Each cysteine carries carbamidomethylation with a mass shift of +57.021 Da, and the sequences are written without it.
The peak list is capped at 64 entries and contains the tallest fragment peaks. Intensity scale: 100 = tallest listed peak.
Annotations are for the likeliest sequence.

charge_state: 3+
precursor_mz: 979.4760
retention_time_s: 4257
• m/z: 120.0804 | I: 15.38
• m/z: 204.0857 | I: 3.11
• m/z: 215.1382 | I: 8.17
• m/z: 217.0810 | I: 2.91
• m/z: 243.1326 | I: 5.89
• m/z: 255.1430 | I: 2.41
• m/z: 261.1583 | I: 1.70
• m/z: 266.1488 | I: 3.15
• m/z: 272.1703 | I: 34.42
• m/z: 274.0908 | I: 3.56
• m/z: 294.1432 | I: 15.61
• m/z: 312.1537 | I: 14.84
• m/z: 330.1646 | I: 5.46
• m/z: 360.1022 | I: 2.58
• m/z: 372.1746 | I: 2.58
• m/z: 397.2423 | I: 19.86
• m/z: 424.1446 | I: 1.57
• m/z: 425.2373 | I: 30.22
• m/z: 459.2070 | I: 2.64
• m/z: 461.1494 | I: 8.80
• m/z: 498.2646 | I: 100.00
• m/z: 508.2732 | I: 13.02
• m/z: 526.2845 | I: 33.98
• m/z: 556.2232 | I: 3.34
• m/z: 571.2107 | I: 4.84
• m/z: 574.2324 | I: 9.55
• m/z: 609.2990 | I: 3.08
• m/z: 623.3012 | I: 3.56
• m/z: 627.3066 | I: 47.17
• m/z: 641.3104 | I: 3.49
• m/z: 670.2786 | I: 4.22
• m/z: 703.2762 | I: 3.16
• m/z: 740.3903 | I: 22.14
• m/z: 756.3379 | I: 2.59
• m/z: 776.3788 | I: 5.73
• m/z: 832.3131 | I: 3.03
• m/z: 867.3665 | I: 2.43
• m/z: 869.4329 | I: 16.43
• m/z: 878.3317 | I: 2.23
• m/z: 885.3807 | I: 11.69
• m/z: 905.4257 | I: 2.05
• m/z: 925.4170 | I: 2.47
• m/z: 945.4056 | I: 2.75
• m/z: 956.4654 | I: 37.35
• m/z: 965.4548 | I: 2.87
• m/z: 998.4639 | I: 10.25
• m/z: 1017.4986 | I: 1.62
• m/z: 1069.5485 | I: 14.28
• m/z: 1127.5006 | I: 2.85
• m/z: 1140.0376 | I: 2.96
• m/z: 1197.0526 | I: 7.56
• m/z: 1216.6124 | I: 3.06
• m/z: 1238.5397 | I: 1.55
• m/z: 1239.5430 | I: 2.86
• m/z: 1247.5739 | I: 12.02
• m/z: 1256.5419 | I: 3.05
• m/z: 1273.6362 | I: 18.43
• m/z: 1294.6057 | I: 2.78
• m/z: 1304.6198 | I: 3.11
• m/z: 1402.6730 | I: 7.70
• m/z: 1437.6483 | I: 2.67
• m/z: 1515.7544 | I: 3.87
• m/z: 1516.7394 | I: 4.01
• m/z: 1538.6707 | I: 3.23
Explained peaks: 498.26 (y4+); 627.31 (y5+); 956.47 (y8+); 272.17 (y2+); 526.28 (b5-H2O+); 425.24 (b4-H2O+); 740.39 (y6+); 1273.64 (y11+); 869.43 (y7+); 120.08 (imm F); 312.15 (b3-H2O+); 1069.55 (y9+); 1247.57 (y21++); 885.38 (b8-H2O+); 998.46 (b9-H2O+); 461.15 (internal TDDE); 215.14 (internal LT); 1402.67 (y12+); 1197.05 (y20++); 243.13 (internal EI); 330.16 (b3+); 1515.75 (y13+); 641.31 (b6-H2O+); 609.30 (y5-H2O+); 1216.61 (y10+); 1256.54 (b11-H2O+); 217.08 (internal TD); 1127.50 (b10-H2O+); 459.21 (internal SELE); 756.34 (b7-H2O+); 372.17 (internal EIE); 360.10 (internal DDE); 255.14 (y2-NH3+); 261.16 (internal FL); 1017.50 (y17++)
What it could be:
1. Q[Deamidated]TVLTDDEIEEFLEGFLSELEPEPR 85%
Error: +6.8 ppm; Backbone bonds with an ion: 15 of 24; Organism: Homo sapiens; Precursor neutral mass: 2935.406 Da; Order taken from the database: Q1-V3, D6-E8, I9-F12, P22-E23, P24-R25

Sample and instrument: Sample: Homo sapiens. Experimental condition: material: urine. These are HCD spectra.